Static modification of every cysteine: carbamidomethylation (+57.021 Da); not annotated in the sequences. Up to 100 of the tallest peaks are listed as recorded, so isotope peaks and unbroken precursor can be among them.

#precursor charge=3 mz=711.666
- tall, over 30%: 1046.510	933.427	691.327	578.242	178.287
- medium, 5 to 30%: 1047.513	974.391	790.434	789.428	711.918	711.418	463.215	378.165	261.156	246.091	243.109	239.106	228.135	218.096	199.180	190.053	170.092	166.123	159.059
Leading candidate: NMSTYVDYIINQIDSDNK
Match probability: 0.90
Next best: none close
Modified residues: none; Elemental formula: C91H141N23O34S; Monoisotopic mass: 2131.9732 Da; Backbone bonds with an ion: 8 of 17; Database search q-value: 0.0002; Precursor neutral mass: 2131.976 Da; Order not fixed by the main ion series: N1-M2, S3-Y8, N11-Q12, S15-D16, N17-K18
Identified fragments:
218.096  a2
228.135  int. IN
243.109  int. NQ
246.091  b2
261.156  y2
378.165  int. YVD
463.215  y4
578.242  y5
691.327  y6
933.427  y8
974.391  b8
1046.510  y9
1047.513  y9+i

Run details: This sample is of Escherichia coli origin. Recorded for this sample: run type: fraction series; strain: K12; material: affinity pull-down eluate from cell lysate; genotype: SPA-tagged nusG; treatment: anti-FLAG pull-down, bait NusG; extract: sulfo-SDA crosslinked tryptic peptides, peptide size exclusion fraction; fraction: SEC fraction 08. Protease used: trypsin. Acquisition was done on Orbitrap Fusion Lumos.